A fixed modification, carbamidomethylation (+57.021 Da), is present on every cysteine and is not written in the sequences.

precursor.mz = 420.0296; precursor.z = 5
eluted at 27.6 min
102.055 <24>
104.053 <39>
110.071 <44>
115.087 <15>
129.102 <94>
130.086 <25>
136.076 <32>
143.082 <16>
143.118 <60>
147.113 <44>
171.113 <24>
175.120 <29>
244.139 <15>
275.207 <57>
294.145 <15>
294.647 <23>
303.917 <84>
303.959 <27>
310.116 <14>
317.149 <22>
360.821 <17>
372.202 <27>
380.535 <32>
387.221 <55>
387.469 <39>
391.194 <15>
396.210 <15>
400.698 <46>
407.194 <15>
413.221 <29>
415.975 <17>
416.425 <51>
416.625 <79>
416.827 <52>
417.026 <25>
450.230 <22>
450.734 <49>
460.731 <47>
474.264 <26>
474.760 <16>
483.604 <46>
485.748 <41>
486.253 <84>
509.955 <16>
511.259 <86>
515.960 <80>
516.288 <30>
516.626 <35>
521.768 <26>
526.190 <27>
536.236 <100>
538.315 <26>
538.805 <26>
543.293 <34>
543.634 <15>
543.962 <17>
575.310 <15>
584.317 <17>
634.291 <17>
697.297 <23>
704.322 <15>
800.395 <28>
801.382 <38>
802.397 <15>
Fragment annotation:
y1	175.120
y3	391.194
y6++	396.210
y7++	460.731
y8++	511.259
y9++	575.310
y13+++	543.293
b2	244.139
b3	372.202
b8++	474.264
b9++	538.315
precursor-H2O^5	416.425
precursor-NH3^5	416.625
immonium E	102.055
precursor-NH3^5 iso1	416.827
precursor-NH3^5 iso2	417.026
Possible sequences: {"SRQPPRPQKTERPFSER": "high"}
Modified residues: none; Chemical formula: C89H146N32O27; Monoisotopic mass: 2095.1035 Da; Error: +3.9 ppm; Matched intensity: 25%; Bonds covered: 9 of 16; Source protein: Telomerase protein component 1 (Tep1, P97499); Residues: 395-411; Taxon: Mus musculus; Measured neutral mass: 2095.112 Da; Order not fixed by the main ion series: S1-R2, P5-Q8, R12-F14, S15-E16
Likely also present: DKYEPAAVSEHGDKK (4+), giving y1 147.113, y2 275.207, b3 407.194, b4 536.236, y5 584.317, y7 800.395

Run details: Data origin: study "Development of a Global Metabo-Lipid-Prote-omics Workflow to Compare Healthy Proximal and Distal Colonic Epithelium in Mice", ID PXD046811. This one is from Mus musculus. Recorded for this sample: genotype: wild type; health: healthy. Proteolysis was carried out with trypsin. Data were collected with HCD fragmentation on Q Exactive HF-X.